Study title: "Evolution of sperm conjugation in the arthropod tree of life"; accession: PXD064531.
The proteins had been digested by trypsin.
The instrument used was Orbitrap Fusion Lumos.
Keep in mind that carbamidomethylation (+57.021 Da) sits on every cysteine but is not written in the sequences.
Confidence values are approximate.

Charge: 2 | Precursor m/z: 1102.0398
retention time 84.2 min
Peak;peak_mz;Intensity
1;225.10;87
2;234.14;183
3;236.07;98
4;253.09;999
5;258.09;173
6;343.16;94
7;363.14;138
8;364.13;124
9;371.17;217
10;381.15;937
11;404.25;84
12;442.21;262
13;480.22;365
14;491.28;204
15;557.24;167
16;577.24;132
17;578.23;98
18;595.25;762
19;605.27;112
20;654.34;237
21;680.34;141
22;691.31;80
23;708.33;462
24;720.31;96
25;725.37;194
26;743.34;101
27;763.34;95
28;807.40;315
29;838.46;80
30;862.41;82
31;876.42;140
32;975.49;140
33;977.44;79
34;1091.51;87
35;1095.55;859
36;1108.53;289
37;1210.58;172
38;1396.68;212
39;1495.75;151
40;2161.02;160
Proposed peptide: DHQVDIVSVDPCLAYSAVSK
How sure: near certain
PTMs: only the fixed ones
Calculated monoisotopic mass: 2202.0627 Da
Precursor error: +1.1 ppm
Explained intensity: 87%
Cleavages seen: 13 of 19
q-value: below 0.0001
Neutral mass: 2202.065 Da
Residues whose order the peaks leave open: D1-H2, S8-V9, P11-C12, L13-A14, A17-V18, S19-K20
Ions assigned:
mz,ion
234.14,y2
404.25,y4
491.28,y5
654.34,y6
838.46,y8
1095.55,y10
1210.58,y11
1396.68,y13
1495.75,y14
253.09,b2
381.15,b3
480.22,b4
595.25,b5
708.33,b6
807.40,b7
1108.53,b10
363.14,b3-H2O
364.13,b3-NH3
578.23,b5-NH3
691.31,b6-NH3
876.42,b8-H2O
975.49,b9-H2O
1091.51,b10-NH3
225.10,a2
680.34,a6
258.09,PC internal
343.16,QVD internal
371.17,PCL internal
442.21,PCLA internal
605.27,PCLAY internal